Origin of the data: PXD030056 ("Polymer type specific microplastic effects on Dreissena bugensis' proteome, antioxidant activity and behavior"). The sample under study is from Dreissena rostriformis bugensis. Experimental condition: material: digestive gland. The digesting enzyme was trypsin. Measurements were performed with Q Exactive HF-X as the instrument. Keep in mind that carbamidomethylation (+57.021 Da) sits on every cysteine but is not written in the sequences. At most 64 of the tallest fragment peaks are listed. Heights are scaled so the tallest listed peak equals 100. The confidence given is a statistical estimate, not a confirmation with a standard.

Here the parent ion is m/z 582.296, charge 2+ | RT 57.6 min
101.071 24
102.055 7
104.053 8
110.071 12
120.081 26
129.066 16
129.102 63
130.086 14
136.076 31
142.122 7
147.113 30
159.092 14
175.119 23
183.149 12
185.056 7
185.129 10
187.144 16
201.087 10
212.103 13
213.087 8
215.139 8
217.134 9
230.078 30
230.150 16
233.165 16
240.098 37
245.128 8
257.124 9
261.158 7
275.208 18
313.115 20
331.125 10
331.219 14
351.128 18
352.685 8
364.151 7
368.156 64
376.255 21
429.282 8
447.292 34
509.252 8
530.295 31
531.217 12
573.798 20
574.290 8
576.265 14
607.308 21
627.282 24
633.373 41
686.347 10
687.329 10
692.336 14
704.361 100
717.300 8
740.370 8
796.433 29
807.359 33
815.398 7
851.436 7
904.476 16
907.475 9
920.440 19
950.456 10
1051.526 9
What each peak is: 147.11 y1; 275.21 y2; 376.26 y3; 447.29 y4; 633.37 y5; 796.43 y6; 240.10 b2; 368.16 b3; 531.22 b4; 717.30 b5; 129.10 y1-H2O; 130.09 y1-NH3; 429.28 y4-H2O; 907.48 y7-NH3; 351.13 b3-NH3; 212.10 a2; 101.07 Q immonium; 136.08 Y immonium; 159.09 W immonium
Candidate: [Gln->pyro-Glu]-QQQYWATKK - secure
Chemical formula: C54H78N14O15; Monoisotopic mass: 1162.5771 Da; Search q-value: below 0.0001; Source protein: RRM domain-containing protein (DPMN_128758, A0A9D4H026); Residues: 100-108; Order not fixed by the main ion series: Q1-Q2